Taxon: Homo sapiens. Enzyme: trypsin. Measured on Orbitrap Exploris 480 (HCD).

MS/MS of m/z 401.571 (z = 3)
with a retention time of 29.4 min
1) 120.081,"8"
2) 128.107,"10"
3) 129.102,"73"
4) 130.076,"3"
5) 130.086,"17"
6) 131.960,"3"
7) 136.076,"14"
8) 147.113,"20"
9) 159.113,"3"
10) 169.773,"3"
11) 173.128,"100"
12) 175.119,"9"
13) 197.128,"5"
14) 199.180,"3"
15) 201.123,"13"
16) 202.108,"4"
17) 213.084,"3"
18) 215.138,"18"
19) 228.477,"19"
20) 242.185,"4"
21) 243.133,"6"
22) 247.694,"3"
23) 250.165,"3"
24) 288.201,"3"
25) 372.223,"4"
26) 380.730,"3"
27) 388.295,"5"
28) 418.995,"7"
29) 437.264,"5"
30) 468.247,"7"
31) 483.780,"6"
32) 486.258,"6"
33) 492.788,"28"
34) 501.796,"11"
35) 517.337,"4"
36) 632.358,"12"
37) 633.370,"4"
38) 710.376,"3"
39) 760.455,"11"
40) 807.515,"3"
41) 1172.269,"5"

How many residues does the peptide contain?
10 residues.

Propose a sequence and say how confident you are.
SIEIKDELKK 99%

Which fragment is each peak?
y1-H2O = 129.102, y1-NH3 = 130.086, y1 = 147.113, a2 = 173.128, b2 = 201.123, internal IE-CO = 215.138, internal IK = 242.185, internal IE = 243.133, y4-H2O^2 = 250.165, y6-NH3^2 = 372.223, y6^2 = 380.730, y3 = 388.295, internal EIKD = 486.258, y8-H2O^2 = 492.788, y8^2 = 501.796, y4 = 517.337, y5 = 632.358, y6 = 760.455